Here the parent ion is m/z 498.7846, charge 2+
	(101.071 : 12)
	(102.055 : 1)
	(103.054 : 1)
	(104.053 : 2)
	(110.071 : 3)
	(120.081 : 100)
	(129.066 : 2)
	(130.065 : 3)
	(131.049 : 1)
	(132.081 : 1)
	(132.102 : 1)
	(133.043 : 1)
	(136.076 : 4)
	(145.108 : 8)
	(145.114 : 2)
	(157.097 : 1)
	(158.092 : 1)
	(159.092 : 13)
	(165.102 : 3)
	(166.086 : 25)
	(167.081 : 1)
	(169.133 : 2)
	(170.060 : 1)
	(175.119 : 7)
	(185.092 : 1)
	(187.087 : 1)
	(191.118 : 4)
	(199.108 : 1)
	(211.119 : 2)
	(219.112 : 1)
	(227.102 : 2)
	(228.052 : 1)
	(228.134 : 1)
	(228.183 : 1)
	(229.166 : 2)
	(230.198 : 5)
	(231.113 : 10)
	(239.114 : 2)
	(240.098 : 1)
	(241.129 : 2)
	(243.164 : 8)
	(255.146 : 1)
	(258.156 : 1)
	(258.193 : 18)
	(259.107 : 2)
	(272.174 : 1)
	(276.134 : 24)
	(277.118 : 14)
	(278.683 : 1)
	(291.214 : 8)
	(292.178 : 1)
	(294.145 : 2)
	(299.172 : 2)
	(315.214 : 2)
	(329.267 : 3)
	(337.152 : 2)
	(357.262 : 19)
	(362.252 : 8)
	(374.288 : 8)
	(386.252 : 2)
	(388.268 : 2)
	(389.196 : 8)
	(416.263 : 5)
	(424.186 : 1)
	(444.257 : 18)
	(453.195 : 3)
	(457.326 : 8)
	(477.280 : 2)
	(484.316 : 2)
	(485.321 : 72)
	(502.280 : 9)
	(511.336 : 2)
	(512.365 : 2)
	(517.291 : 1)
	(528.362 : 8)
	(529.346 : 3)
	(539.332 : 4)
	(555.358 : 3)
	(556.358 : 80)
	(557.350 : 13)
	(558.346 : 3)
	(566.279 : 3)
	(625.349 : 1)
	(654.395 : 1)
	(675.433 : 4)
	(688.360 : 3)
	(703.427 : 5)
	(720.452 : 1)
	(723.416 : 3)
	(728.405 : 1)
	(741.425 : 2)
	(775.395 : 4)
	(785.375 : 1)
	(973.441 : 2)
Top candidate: [iTRAQ4plex]-LVQAFQF
Estimated probability: 98%
Theoretical neutral mass: 995.5562 Da | Precursor mass error: -1.6 ppm | Bond coverage: 6 of 6 | Protein: Peroxiredoxin-1 (Prdx1, P35700) | Species: Mus musculus | Observed mass: 995.555 Da | Order not fixed by the main ion series: none
Peak assignments:
101.071 → imm Q
120.081 → imm F
145.108 → tag ion
166.086 → y1
191.118 → int(AF-CO)
219.112 → int(AF)
228.134 → int(VQ)
230.198 → a1
258.193 → b1
276.134 → y2-H2O
277.118 → y2-NH3
294.145 → y2
299.172 → int(VQA)
329.267 → a2
357.262 → b2
424.186 → y3-NH3
457.326 → a3
485.321 → b3
528.362 → a4
539.332 → b4-NH3
556.358 → b4
675.433 → a5
703.427 → b5

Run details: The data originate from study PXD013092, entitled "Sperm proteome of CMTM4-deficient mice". Sample: Mus musculus. Sample conditions: material: sperm; itraq mix: Cmtm4 knockout and wild type. Digestion of the proteins employed trypsin. Spectra from Q Exactive.